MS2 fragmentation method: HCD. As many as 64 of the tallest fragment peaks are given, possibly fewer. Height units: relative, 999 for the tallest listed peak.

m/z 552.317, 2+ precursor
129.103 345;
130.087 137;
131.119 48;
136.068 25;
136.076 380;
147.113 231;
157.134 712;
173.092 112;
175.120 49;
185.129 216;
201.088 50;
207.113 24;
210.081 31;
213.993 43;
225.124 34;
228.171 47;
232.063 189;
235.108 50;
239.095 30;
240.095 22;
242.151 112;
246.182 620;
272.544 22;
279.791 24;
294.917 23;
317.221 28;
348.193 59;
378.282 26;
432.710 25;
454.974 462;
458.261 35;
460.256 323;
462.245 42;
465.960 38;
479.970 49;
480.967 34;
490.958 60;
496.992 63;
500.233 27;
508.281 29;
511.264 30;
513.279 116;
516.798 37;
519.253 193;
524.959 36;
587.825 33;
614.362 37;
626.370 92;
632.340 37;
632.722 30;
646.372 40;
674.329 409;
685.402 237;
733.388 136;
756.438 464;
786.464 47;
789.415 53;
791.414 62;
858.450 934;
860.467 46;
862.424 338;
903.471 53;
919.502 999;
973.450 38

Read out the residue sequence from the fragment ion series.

Neutral mass 1102.619 Da (precursor m/z 552.317, 2+).

y series from the C-terminal end, starting value H2O + H+ (19.018):
y1 147.113: +128.095 = K
y2 246.182: +99.069 = V
y4 458.261: +212.079 = a gap (could be D + P, in either order)
y5 614.362: +156.101 = R
y6 685.402: +71.040 = A
y7 756.438: +71.036 = A
y8 919.502: +163.064 = Y
Remainder from the last y ion to MH+: 184.12 = a gap (could be A + L/I, in either order)

Reading from the N-terminal end, the b series starts at a proton (1.007):
b2 185.129: +184.122 = a gap (could be A + L/I, in either order)
b3 348.193: +163.064 = Y
b 646.372: +298.179 = residues not identified by this step
b 858.450: +212.078 = a gap (could be D + P, in either order)
How far from the last b ion to MH+ minus water? 227.17 = a gap (could be K + V, in either order)

Partial sequence: [gap 184.122]YAAR[gap 212.078]VK.

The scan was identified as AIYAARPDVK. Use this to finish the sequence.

- AI: calculated 184.121, observed 184.122
- PD: calculated 212.080, observed 212.078
Whole peptide: calculated 1102.613 Da, measured 1102.619.

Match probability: 0.99
Marked peaks: y1-H2O 129.103; y1-NH3 130.087; Y immonium 136.076; y1 147.113; a2 157.134; b2 185.129; internal YA-CO 207.113; y2-H2O 228.171; internal YA 235.108; y2 246.182; b3 348.193; y4 458.261; y8++ 460.256; internal YAAR 462.245; y9-NH3++ 508.281; y9++ 516.798; y5 614.362; b6 646.372; y6 685.402; y7 756.438; b8 858.450; y8 919.502